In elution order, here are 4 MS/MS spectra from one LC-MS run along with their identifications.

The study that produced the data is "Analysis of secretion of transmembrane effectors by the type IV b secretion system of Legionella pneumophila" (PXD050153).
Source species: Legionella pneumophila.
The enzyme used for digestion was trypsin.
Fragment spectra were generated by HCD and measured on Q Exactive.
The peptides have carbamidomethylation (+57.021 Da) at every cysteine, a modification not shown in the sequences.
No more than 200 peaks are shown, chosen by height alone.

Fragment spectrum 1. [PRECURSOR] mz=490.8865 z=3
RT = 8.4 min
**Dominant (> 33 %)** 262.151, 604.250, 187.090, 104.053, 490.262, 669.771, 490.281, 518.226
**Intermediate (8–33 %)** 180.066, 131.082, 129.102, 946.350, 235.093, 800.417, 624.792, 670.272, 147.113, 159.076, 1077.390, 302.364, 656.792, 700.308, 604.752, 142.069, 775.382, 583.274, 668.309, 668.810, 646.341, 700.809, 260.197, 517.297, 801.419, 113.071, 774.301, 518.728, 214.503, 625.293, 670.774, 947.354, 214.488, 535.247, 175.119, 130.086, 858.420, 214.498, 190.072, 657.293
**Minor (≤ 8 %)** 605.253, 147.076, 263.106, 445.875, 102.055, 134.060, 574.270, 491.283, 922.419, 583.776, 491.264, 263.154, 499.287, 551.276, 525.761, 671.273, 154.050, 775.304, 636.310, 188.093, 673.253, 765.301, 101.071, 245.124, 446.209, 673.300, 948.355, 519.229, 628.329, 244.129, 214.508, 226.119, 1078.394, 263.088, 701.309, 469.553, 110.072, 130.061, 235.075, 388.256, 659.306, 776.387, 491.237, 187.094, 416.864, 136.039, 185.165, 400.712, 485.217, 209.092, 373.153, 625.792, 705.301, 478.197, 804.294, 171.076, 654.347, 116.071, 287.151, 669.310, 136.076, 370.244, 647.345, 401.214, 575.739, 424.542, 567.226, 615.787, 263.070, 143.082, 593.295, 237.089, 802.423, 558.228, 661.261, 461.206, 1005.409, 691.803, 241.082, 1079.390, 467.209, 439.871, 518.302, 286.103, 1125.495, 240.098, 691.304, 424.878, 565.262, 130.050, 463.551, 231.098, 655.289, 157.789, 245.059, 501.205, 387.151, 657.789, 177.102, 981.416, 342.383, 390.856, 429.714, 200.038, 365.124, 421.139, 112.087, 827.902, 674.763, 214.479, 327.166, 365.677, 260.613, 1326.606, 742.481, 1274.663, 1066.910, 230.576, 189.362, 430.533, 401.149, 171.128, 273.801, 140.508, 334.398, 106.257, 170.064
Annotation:
147.11,y1
260.20,y2
388.26,y3
517.30,y4
646.34,y5
775.38,y6
922.42,y7
525.76,y8²⁺
583.27,y9²⁺
656.79,y10²⁺
700.31,y11²⁺
467.21,y11³⁺
159.08,b2
421.14,b4
129.10,y1-H2O
130.09,y1-NH3
370.24,y3-H2O
499.29,y4-H2O
628.33,y5-H2O
858.42,y7-CH4SO
551.28,y9-CH4SO²⁺
574.27,y9-H2O²⁺
624.79,y10-CH4SO²⁺
668.31,y11-CH4SO²⁺
691.30,y11-H2O²⁺
131.08,a2
469.55,parent-CH4SO³⁺
387.15,int(EEQ)
478.20,int(SM[Oxidation]DK)
101.07,imm Q
102.06,imm E
104.05,imm M
518.30,y4+i
583.78,y9²⁺+i
625.29,y10-CH4SO²⁺+i
625.79,y10-CH4SO²⁺+2i
647.35,y5+i
657.29,y10²⁺+i
657.79,y10²⁺+2i
668.81,y11-CH4SO²⁺+i
669.31,y11-CH4SO²⁺+2i
691.80,y11-H2O²⁺+i
700.81,y11²⁺+i
701.31,y11²⁺+2i
776.39,y6+i
First choice: ASM[Oxidation]DKM[Oxidation]EEEQLK (99%)
Bonds covered: 11 of 11 | Observed mass: 1469.638 Da | Residues whose order the peaks leave open: none

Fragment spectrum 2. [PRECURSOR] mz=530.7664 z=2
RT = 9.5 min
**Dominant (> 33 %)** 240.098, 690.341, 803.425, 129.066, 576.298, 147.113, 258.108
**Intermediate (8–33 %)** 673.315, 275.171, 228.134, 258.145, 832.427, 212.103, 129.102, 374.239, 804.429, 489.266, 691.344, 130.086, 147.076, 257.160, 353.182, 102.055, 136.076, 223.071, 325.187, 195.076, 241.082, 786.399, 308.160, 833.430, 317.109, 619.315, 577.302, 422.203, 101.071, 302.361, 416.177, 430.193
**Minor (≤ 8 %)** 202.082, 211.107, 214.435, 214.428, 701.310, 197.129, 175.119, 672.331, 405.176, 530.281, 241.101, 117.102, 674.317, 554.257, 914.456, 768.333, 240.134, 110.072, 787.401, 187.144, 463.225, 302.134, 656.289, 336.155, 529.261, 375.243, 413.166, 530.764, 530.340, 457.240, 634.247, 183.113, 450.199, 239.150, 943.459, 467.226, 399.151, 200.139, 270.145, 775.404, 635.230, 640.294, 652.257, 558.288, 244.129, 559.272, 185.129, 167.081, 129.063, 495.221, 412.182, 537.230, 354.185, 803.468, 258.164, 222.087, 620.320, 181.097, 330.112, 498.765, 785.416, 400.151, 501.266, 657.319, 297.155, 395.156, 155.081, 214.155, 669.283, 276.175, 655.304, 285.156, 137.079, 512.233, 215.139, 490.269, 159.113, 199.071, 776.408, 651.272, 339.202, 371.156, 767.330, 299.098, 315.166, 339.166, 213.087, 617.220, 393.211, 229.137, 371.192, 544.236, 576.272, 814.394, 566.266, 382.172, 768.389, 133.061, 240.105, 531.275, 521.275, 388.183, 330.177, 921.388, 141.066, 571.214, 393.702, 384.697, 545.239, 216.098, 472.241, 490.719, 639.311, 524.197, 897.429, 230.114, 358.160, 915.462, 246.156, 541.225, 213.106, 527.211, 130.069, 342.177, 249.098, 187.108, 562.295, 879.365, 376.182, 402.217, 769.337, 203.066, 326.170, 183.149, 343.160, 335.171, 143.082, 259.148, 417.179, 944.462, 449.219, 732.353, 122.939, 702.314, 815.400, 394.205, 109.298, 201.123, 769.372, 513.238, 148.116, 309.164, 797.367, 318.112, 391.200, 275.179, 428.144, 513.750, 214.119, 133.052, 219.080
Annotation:
147.11,y1
275.17,y2
374.24,y3
489.27,y4
576.30,y5
690.34,y6
803.43,y7
402.22,y7²⁺
258.11,b2
371.19,b3
129.10,y1-H2O
130.09,y1-NH3
257.16,y2-H2O
258.15,y2-NH3
472.24,y4-NH3
558.29,y5-H2O
559.27,y5-NH3
672.33,y6-H2O
673.32,y6-NH3
785.42,y7-H2O
786.40,y7-NH3
393.21,y7-H2O²⁺
393.70,y7-NH3²⁺
914.46,y8-NH3
457.24,y8-H2O²⁺
240.10,b2-H2O
241.08,b2-NH3
353.18,b3-H2O
467.23,b4-H2O
554.26,b5-H2O
669.28,b6-H2O
102.06,a1
230.11,a2
530.76,parent²⁺
200.14,int(LN-CO)
202.08,int(NS)
203.07,int(SD)
228.13,int(LN)
297.16,int(LNS-H2O)
299.10,int(NSD-H2O)
302.13,int(SDV)
315.17,int(LNS)
317.11,int(NSD)
343.16,int(DVQ)
416.18,int(NSDV)
430.19,int(LNSD)
101.07,imm Q
148.12,y1+i
229.14,int(LN)+i
258.16,y2-H2O+i
259.15,y2-NH3+i
276.18,y2+i
318.11,int(NSD)+i
354.19,b3-H2O+i
375.24,y3+i
394.21,y7-NH3²⁺+i
417.18,int(NSDV)+i
490.27,y4+i
577.30,y5+i
674.32,y6-NH3+i
691.34,y6+i
787.40,y7-NH3+i
804.43,y7+i
915.46,y8-NH3+i
First choice: EQLNSDVQK (99%)
Bonds covered: 7 of 8 | Observed mass: 1059.518 Da | Residues whose order the peaks leave open: E1-Q2

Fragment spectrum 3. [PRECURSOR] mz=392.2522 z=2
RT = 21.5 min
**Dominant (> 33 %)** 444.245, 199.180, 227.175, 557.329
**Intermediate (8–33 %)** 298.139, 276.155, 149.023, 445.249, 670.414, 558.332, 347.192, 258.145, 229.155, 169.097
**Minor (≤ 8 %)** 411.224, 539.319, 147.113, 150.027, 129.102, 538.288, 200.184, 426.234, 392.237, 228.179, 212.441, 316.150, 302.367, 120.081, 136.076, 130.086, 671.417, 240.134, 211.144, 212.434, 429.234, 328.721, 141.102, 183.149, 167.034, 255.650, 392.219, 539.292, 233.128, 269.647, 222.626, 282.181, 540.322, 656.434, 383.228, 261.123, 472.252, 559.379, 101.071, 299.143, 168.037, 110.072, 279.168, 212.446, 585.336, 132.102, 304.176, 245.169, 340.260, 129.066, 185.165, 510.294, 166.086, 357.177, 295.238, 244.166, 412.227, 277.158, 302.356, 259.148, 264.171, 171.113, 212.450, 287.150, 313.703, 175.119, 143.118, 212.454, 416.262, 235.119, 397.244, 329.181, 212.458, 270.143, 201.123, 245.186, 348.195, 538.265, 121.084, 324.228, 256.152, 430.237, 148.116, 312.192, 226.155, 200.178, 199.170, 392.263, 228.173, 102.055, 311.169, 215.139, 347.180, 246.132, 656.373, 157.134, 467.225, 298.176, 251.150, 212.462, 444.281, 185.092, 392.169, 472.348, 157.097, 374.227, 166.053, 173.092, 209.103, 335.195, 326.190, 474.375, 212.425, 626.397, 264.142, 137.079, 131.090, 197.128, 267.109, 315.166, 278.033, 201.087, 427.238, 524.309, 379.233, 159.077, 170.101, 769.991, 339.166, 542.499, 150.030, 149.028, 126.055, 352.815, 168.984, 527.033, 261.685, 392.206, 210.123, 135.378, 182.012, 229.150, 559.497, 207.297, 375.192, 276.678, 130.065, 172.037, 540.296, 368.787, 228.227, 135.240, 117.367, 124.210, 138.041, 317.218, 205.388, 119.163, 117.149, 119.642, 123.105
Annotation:
147.11,y1
276.16,y2
347.19,y3
444.25,y4
222.63,y4²⁺
557.33,y5
279.17,y5²⁺
670.41,y6
227.18,b2
340.26,b3
129.10,y1-H2O
130.09,y1-NH3
258.15,y2-H2O
329.18,y3-H2O
426.23,y4-H2O
539.32,y5-H2O
199.18,a2
141.10,int(PA-CO)
169.10,int(PA)
173.09,int(AE-CO)
183.15,int(IP-CO)
201.09,int(AE)
211.14,int(IP)
282.18,int(IPA)
298.14,int(PAE)
324.23,int(LIP)
411.22,int(IPAE)
102.06,imm E
131.09,y1-NH3+i
148.12,y1+i
170.10,int(PA)+i
200.18,a2+i
228.18,b2+i
259.15,y2-H2O+i
277.16,y2+i
299.14,int(PAE)+i
348.20,y3+i
412.23,int(IPAE)+i
427.24,y4-H2O+i
445.25,y4+i
540.32,y5-H2O+i
558.33,y5+i
671.42,y6+i
First choice: LLIPAEK (95%)
Bonds covered: 6 of 6 | Observed mass: 782.490 Da | Residues whose order the peaks leave open: none

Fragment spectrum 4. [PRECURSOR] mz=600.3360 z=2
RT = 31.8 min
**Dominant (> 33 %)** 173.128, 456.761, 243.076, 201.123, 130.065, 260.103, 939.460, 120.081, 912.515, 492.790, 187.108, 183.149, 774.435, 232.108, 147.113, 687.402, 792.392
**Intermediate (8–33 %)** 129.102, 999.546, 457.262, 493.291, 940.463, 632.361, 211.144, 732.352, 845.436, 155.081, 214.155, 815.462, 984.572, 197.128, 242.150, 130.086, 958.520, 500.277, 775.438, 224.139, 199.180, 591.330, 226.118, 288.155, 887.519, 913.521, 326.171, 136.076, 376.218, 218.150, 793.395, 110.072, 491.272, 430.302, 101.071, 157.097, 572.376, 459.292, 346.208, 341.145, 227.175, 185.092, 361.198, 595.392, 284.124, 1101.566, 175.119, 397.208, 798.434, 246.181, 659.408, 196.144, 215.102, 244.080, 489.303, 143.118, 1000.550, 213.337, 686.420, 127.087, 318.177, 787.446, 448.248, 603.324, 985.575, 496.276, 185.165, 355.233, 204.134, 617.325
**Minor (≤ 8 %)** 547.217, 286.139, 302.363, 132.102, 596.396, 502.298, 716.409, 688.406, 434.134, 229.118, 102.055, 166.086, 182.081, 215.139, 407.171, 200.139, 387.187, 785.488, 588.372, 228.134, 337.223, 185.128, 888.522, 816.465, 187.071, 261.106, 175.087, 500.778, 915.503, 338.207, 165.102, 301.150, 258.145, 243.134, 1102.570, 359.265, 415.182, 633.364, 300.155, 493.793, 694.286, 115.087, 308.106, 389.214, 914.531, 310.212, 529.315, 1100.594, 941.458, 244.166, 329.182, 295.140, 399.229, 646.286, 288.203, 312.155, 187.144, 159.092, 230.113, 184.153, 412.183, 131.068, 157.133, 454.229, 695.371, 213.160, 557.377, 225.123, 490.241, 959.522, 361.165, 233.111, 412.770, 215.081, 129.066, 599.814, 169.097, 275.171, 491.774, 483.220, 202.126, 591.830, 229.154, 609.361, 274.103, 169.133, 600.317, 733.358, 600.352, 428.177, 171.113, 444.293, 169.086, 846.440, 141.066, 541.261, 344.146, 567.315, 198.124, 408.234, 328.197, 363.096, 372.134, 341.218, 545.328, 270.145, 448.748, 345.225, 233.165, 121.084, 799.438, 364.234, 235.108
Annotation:
147.11,y1
204.13,y2
318.18,y3
389.21,y4
502.30,y5
617.33,y6
732.35,y7
845.44,y8
958.52,y9
242.15,b2
355.23,b3
129.10,y1-H2O
130.09,y1-NH3
187.11,y2-NH3
301.15,y3-NH3
224.14,b2-H2O
225.12,b2-NH3
337.22,b3-H2O
338.21,b3-NH3
101.07,a1
214.16,a2
591.33,parent-H2O²⁺
591.83,parent-H2O²⁺+i
733.36,y7+i
846.44,y8+i
959.52,y9+i
First choice: QLIIDDLANGK (98%)
Bonds covered: 9 of 10 | Observed mass: 1198.657 Da | Residues whose order the peaks leave open: Q1-L2